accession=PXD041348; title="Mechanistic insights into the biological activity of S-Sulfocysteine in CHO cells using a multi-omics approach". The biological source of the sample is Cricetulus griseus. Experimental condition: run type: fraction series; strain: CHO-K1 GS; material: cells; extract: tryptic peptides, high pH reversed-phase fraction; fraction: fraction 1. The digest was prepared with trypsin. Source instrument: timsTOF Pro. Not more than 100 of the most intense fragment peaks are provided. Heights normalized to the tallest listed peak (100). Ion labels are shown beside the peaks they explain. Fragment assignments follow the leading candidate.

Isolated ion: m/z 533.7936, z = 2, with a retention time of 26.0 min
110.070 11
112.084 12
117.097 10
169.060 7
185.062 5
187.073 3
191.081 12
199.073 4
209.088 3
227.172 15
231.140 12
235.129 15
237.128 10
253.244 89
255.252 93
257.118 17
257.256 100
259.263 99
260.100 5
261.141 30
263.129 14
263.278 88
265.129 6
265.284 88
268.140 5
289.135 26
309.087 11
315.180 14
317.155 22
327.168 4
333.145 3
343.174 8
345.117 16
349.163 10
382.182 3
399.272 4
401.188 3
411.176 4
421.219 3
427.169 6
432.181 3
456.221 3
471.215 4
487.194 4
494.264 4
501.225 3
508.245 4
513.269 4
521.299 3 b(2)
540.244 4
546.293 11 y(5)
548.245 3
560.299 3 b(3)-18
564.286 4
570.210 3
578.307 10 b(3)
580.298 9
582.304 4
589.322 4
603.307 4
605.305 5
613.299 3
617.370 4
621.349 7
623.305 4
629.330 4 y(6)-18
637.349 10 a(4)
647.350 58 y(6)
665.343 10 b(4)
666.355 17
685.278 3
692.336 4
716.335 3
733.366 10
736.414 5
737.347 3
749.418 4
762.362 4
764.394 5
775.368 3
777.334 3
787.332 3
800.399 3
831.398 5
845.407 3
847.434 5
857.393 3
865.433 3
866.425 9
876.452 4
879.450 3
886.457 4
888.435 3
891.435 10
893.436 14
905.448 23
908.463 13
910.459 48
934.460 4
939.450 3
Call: (+304.21)-DTGSVQR 90%
Modified residues: a TMTpro tag on the N-terminus
Chemical formula: C37[13C]7H76N12[15N]2O16
Calculated monoisotopic mass: 1065.5739 Da
Mass error: -1.2 ppm
Intensity explained: 8%
Bonds covered: 4 of 6
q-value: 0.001